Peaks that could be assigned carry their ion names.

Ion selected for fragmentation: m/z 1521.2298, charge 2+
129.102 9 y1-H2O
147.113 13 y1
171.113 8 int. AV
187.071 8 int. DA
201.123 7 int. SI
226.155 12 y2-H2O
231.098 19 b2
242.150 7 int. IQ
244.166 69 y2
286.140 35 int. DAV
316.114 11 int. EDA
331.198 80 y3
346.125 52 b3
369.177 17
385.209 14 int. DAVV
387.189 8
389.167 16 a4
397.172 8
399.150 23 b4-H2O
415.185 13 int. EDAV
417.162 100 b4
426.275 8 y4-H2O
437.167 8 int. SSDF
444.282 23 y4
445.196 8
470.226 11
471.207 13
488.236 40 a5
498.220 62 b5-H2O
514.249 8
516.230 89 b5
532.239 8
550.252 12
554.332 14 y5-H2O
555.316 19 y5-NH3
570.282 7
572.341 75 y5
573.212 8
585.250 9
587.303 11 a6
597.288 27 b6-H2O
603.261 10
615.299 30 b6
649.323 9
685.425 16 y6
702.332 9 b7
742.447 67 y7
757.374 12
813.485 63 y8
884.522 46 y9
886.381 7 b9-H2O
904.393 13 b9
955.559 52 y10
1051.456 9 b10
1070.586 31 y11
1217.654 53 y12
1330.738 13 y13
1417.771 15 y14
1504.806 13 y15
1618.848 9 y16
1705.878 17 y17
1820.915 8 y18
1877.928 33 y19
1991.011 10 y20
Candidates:
#1 TEDAVVSSDFLGDSNSSIFDAAAGIQLSPK [0.99]
Molecular formula: C131H205N33O50 | Mass error: -2.1 ppm | Bonds covered: 27 of 29 | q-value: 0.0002 | Protein match: Glyceraldehyde-3-phosphate dehydrogenase 2 (TDH2, P00358) | Residues: 275-304 | Taxon: Saccharomyces cerevisiae | Order taken from the database: T1-E2, S8-D9

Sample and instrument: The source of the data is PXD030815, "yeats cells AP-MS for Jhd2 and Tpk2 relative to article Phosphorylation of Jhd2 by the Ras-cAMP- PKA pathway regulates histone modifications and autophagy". The biological material was derived from Saccharomyces cerevisiae. Sample conditions: material: affinity-purified protein complexes from cell lysate; medium: YPD rich medium; time: grown to OD600 1.0; extract: anti-FLAG or IgG bead affinity purification, on-bead trypsin digest. The protein sample was treated with trypsin for digestion. Acquired on Q Exactive HF with HCD.